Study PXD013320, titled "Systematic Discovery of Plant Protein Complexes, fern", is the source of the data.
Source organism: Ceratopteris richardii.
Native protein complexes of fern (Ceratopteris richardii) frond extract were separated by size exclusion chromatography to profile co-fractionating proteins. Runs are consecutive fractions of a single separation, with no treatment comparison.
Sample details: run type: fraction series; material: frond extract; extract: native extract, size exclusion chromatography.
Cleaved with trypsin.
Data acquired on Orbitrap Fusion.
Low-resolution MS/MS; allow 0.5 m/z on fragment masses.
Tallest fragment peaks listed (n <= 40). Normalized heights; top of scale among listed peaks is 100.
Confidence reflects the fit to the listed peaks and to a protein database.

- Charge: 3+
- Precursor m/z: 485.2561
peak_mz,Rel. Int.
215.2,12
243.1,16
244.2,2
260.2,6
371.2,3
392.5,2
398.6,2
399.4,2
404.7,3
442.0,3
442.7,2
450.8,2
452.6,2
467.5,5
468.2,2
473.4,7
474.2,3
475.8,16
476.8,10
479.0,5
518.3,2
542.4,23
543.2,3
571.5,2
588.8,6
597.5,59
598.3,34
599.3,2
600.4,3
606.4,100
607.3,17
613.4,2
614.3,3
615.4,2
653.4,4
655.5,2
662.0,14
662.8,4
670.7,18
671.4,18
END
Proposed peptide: LEQSIVEHEELK
P(correct): 99%
Mods: none
Monoisotopic mass: 1452.7460 Da
Matched intensity: 59%
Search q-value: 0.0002
Measured neutral mass: 1452.746 Da
Order not fixed by the main ion series: S4-E10, L11-K12
Interpreted peaks: 606.4 = y10^2+ | 597.5 = b10^2+ or y10-18^2+ | 542.4 = y9^2+ | 670.7 = y11^2+ | 243.1 = b2 | 662.0 = y11-18^2+ | 215.2 = a2 | 260.2 = y2